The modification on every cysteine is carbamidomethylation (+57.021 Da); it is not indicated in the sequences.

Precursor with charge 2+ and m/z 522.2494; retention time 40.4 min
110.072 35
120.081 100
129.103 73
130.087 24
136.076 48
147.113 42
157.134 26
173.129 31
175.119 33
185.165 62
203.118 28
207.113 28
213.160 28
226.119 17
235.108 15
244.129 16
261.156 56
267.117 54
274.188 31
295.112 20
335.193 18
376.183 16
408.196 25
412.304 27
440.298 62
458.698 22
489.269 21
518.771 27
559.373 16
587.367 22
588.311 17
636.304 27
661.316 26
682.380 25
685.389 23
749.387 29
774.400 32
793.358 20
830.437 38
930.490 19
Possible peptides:
1) M(ox)FLM(ox)LDNK, 0.99
Modified residues: oxidation on M1 and oxidation on M4; Calculated mass: 1042.4827 Da; Matched intensity: 41%; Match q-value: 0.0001; Observed mass: 1042.484 Da; Order not shown by the fragments: M1-F2
Fragment ions: y1 at 147.11 | y2 at 261.16 | y3 at 376.18 | y4 at 489.27 | y5 at 636.30 | y6 at 749.39 | b2 at 295.11 | b3 at 408.20 | y1-H2O at 129.10 | y1-NH3 at 130.09 | y2-NH3 at 244.13 | y6-CH4SO at 685.39 | a2 at 267.12 | imm F at 120.08

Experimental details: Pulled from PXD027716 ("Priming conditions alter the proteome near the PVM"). In terms of species, the sample is from Mus musculus. Peptides were generated by digestion with trypsin. Instrument: Q Exactive HF (fragmentation by HCD).